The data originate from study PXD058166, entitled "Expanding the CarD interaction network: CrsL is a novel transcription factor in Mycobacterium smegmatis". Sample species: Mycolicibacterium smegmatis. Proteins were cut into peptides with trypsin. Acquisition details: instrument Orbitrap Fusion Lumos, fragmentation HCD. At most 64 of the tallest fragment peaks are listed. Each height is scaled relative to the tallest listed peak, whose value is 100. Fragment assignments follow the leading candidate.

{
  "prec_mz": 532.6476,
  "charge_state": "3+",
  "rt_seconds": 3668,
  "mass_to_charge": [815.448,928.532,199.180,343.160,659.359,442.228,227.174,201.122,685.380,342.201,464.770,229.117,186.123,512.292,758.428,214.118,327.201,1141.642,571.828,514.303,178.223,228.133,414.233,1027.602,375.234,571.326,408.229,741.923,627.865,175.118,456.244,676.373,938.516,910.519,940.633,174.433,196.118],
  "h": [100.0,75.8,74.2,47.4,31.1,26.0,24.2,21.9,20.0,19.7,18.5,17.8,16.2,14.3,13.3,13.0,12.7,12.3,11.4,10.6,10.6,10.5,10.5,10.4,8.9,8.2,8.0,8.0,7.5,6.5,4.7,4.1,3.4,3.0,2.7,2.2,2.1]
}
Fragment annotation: 175.12 (y1), 375.23 (y3), 512.29 (y4), 659.36 (y5), 758.43 (y6), 815.45 (y7), 408.23 (y7^2), 928.53 (y8), 464.77 (y8^2), 1027.60 (y9), 514.30 (y9^2), 1141.64 (y10), 571.33 (y10^2), 627.87 (y11^2), 685.38 (y12^2), 741.92 (y13^2), 227.17 (b2), 342.20 (b3), 910.52 (y8-H2O), 676.37 (y12-H2O^2), 199.18 (a2), 186.12 (internal-NV-CO), 201.12 (internal-TV), 214.12 (internal-NV), 228.13 (internal-IN), 229.12 (internal-LD), 327.20 (internal-INV), 343.16 (internal-DIN), 442.23 (internal-DINV), 456.24 (internal-LDIN), 571.83 (y10^2 isotope)
Ranking:
  LLDINVLGVFHTVR: secure
Formula: C74H122N20O19
Calculated mass: 1594.9195 Da
Mass error: +0.9 ppm
Matched intensity: 95%
Backbone bonds with an ion: 12 of 13
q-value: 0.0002
Protein: Short-chain dehydrogenase/reductase SDR (MSMEI_4090, I7FPA9)
Position in protein: 111-124
Taxon: Mycolicibacterium smegmatis